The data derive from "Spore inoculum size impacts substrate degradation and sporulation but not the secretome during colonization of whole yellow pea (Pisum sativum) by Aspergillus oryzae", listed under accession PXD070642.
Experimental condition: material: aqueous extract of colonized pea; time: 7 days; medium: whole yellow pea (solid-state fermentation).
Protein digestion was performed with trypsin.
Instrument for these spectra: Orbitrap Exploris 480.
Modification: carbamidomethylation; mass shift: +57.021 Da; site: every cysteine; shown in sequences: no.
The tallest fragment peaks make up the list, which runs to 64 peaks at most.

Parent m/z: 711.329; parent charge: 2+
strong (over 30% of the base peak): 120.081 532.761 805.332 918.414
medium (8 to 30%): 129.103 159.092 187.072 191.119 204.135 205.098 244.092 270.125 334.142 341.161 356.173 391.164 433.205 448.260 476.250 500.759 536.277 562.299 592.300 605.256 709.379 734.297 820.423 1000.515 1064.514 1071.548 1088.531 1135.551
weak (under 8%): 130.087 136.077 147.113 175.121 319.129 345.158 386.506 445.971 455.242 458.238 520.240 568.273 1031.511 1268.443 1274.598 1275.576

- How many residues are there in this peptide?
  Residues: 13.

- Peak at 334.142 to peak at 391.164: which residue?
  The separation is 57.022, consistent with glycine (G) at residue mass 57.021.

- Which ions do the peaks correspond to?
  y8+ at 918.41; y7+ at 805.33; Imm-F at 120.08; y6+ at 734.30; y5+ at 605.26; b4+ at 391.16; y10+ at 1088.53; b2+ at 205.10; int GEG at 244.09; y3+ at 433.21; int GE at 187.07; b3+ at 334.14; y9+ at 1031.51; y12+ at 1274.60; y1+ at 175.12

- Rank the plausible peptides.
  FGEGILAEGDEER [confident, 99%]
Likely also present: AFHVHQFGDNTNGCTSAGPHFNPFGK [z=4] - y1+ at 147.11; y2+ at 204.14; b3+ at 356.17; y4+ at 448.26; b4+ at 455.24; y5+ at 562.30; b5+ at 592.30; y10+ at 1071.55